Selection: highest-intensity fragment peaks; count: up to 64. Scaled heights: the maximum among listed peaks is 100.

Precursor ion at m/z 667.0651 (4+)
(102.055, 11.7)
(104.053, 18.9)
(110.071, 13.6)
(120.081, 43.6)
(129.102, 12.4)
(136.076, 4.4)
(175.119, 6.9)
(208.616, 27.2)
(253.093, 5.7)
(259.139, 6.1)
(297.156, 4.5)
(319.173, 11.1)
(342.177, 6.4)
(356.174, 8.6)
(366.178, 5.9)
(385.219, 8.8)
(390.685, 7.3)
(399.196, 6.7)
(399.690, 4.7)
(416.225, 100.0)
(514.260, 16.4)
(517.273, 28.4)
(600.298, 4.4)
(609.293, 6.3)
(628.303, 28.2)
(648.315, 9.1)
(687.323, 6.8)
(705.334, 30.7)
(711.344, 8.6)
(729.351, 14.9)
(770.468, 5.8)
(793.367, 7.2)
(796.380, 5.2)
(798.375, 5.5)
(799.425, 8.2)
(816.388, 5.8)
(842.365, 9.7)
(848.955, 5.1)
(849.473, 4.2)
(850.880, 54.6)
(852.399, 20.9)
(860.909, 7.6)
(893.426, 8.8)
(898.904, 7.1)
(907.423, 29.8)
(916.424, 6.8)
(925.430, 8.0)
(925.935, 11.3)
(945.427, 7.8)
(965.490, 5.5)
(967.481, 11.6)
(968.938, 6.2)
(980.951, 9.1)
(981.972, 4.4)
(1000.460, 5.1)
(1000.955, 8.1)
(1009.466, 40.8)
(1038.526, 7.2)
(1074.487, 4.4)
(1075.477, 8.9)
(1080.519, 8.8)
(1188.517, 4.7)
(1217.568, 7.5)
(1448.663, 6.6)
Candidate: RLDENTSEENFLHDLFGMTPGSR
Probability: 99%
Chemical formula: C113H173N33O40S; Bond coverage: 18 of 22; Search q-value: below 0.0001; Protein's organism: Akkermansia muciniphila; Order not shown by the fragments: R1-D3, F11-L12, G21-S22
Annotated peaks: 175.12 is y1 | 319.17 is y3 | 416.23 is y4 | 208.62 is y4^2+ | 517.27 is y5 | 259.14 is y5^2+ | 648.32 is y6 | 705.33 is y7 | 852.40 is y8 | 965.49 is y9 | 1080.52 is y10 | 1217.57 is y11 | 609.29 is y11^2+ | 796.38 is y14^2+ | 860.91 is y15^2+ | 925.43 is y16^2+ | 968.94 is y17^2+ | 385.22 is b3 | 514.26 is b4 | 628.30 is b5 | 729.35 is b6 | 816.39 is b7 | 945.43 is b8 | 1188.52 is b10 | 1448.66 is b12 | 793.37 is b13^2+ | 850.88 is b14^2+ | 907.42 is b15^2+ | 980.95 is b16^2+ | 1009.47 is b17^2+ | 399.20 is y4-NH3 | 687.32 is y7-H2O | 916.42 is y16-H2O^2+ | 711.34 is b6-H2O | 356.17 is b6-H2O^2+ | 798.38 is b7-H2O | 399.69 is b7-H2O^2+ | 842.37 is b14-NH3^2+ | 898.90 is b15-NH3^2+ | 1000.46 is b17-H2O^2+ | 1000.96 is b17-NH3^2+ | 253.09 is int. HD | 366.18 is int. LHD | 102.06 is Imm-E | 104.05 is Imm-M | 110.07 is Imm-H | 120.08 is Imm-F | 925.94 is y16^2+ isotope

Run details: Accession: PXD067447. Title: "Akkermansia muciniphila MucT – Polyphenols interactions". The material is from Akkermansia muciniphila ATCC BAA-835. The proteins underwent trypsin digestion. Spectra from Orbitrap Exploris 480, fragmentation method HCD.